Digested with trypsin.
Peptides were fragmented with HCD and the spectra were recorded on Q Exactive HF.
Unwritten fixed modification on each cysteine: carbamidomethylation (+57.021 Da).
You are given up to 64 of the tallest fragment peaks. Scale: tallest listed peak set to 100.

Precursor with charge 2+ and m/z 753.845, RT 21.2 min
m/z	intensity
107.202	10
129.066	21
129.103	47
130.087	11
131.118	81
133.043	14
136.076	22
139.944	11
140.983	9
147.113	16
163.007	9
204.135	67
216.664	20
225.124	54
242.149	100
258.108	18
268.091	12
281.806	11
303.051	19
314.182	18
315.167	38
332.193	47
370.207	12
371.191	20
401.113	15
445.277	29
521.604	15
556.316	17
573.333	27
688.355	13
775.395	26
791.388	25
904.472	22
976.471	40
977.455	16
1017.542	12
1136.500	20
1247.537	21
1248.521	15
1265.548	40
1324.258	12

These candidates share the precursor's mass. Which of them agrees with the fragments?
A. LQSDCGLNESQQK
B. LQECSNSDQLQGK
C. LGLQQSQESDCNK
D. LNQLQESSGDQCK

Answer: B
Matched fragment ions of the b and y series: 3 for A, 12 for B, 1 for C and 1 for D.

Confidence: very strong, 99%
Peak assignments:
129.10  y1-H2O
130.09  y1-NH3
133.04  immonium C(cam)
147.11  y1
204.14  y2
225.12  b2-NH3
242.15  b2
258.11  int QE
314.18  y3-H2O
315.17  y3-NH3
332.19  y3
370.21  int QLQ
371.19  b3
445.28  y4
556.32  y5-NH3
573.33  y5
688.36  y6
775.40  y7
976.47  y9
1136.50  y10
1247.54  y11-H2O
1248.52  y11-NH3
1265.55  y11